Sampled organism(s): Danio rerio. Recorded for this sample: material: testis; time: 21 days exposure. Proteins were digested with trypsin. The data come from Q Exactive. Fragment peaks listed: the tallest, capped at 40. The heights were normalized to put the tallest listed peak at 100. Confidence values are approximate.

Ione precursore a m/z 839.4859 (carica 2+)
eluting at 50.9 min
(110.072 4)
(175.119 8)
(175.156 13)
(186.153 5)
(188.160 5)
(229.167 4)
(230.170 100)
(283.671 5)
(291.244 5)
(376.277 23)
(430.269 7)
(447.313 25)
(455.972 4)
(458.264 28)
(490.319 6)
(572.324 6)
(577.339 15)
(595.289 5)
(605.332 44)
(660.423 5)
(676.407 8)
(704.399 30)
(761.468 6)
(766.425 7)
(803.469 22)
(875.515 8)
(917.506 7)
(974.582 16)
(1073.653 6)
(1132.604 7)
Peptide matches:
1) [TMT6plex]-PMFVVNTNVAK[TMT6plex] 0.99
Modified residues: a TMT 6/10/11-plex tag on the N-terminus and a TMT 6/10/11-plex tag on K11
Molecular formula: C71[13C]8H130N16[15N]2O19S
Theoretical neutral mass: 1676.9689 Da
Backbone bonds with an ion: 9 of 10
Taxon: Danio rerio
Peak identities: 376.277 y1 +K[TMT6plex], 447.313 y2 +A, 660.423 y4 +NV, 761.468 y5 +T, 875.515 y6 +N, 974.582 y7 +V, 1073.653 y8 +V, 458.264 b2 +[TMT6plex]-PM, 605.332 b3 +F, 704.399 b4 +V, 803.469 b5 +V, 917.506 b6 +N, 1132.604 b8 +TN, 430.269 a2, 577.339 a3, 676.407 a4, 230.170 intact tag